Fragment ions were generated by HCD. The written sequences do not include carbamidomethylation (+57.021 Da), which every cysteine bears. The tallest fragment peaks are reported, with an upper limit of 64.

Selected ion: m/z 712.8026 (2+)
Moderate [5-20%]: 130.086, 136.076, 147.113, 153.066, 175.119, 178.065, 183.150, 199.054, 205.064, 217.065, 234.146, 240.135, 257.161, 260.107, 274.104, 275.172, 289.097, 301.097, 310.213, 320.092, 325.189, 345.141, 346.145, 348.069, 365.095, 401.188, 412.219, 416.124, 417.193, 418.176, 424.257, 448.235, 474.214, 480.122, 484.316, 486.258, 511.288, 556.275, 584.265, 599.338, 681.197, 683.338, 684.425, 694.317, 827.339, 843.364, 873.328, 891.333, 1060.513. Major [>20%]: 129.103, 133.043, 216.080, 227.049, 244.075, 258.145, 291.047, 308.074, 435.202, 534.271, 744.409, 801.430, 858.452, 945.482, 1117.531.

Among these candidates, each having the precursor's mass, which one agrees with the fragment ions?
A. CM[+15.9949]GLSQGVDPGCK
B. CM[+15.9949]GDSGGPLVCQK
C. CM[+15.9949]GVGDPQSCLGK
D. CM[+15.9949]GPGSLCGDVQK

CM[+15.9949]GDSGGPLVCQK (B).

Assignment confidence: 99%
Peak assignments: 147.11 = y1 | 275.17 = y2 | 435.20 = y3 | 534.27 = y4 | 744.41 = y6 | 801.43 = y7 | 858.45 = y8 | 945.48 = y9 | 1060.51 = y10 | 1117.53 = y11 | 308.07 = b2 | 365.10 = b3 | 480.12 = b4 | 681.20 = b7 | 891.33 = b9 | 129.10 = y1-H2O | 130.09 = y1-NH3 | 257.16 = y2-H2O | 258.15 = y2-NH3 | 417.19 = y3-H2O | 418.18 = y3-NH3 | 244.08 = b2-CH4SO | 301.10 = b3-CH4SO | 416.12 = b4-CH4SO | 827.34 = b9-CH4SO | 873.33 = b9-H2O | 133.04 = a1 | 205.06 = int(M[+15.9949]G) | 260.11 = int(VC) | 289.10 = int(CQ) | 310.21 = int(PLV) | 320.09 = int(M[+15.9949]GD) | 325.19 = int(GGPL)